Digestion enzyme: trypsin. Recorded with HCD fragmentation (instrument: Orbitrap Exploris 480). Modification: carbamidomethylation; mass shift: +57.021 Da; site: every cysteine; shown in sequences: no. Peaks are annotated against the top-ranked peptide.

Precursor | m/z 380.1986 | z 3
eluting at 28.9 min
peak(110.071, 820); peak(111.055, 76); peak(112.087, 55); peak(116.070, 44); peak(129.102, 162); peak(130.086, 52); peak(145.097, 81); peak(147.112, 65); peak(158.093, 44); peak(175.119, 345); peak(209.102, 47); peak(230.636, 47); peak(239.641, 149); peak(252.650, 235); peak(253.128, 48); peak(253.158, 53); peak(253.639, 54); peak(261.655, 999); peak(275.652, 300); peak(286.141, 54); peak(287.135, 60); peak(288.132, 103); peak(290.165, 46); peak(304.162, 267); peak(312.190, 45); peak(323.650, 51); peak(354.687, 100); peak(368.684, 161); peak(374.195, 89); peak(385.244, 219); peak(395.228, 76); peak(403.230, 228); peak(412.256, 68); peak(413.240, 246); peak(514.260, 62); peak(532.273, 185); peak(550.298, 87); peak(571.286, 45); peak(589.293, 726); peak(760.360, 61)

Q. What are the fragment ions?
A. y1 +R = 175.119, y2 +E = 304.162, y3 +V = 403.230, y4 +E = 532.273, y1-NH3 = 158.093, y2-NH3 = 287.135, y4-H2O = 514.260, b5-H2O = 589.293, precursor-H2O³⁺ = 374.195, imm(H) = 110.071, imm(R-NH3) = 112.087

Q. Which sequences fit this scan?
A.
1. RAQHNEVER (high)

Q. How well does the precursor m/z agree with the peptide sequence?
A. Theoretical m/z = 380.1952, thus error = +8.8 ppm.

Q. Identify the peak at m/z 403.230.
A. The peak at m/z 403.230 is the ion y3, which here means the last 3 residues (VER), charge 1+.

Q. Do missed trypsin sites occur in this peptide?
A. The sequence shows 1: after R1.

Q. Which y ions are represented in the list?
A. y1, y2, y3 and y4.